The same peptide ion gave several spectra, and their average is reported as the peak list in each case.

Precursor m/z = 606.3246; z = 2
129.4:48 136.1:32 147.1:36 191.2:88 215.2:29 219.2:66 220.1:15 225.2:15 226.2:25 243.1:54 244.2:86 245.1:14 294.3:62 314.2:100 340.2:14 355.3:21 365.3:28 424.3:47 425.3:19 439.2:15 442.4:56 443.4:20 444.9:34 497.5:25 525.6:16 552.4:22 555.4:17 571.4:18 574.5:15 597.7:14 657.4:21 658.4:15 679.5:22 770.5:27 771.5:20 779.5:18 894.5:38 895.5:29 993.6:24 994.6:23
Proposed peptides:
1. AFVDSHIPTPK (prob. 0.99)
Modifications: none
Formula: C56H86N14O16
Theoretical neutral mass: 1210.6346 Da
Order not fixed by the main ion series: A1-F2, S5-H6, P8-T9
Ion assignments: 147.1 is y1+ | 244.2 is y2+ | 442.4 is y4+ | 555.4 is y5+ | 779.5 is y7+ | 894.5 is y8+ | 993.6 is y9+ | 497.5 is y9++ | 219.2 is b2+ | 657.4 is b6+ | 770.5 is b7+ | 226.2 is y2-H2O+ | 424.3 is y4-H2O+ | 191.2 is a2+ | 443.4 is y4+ isotope

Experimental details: The sample under study is from Zea mays. Fragmentation was carried out by HCD. MS2 resolution: low (0.5 m/z tolerance).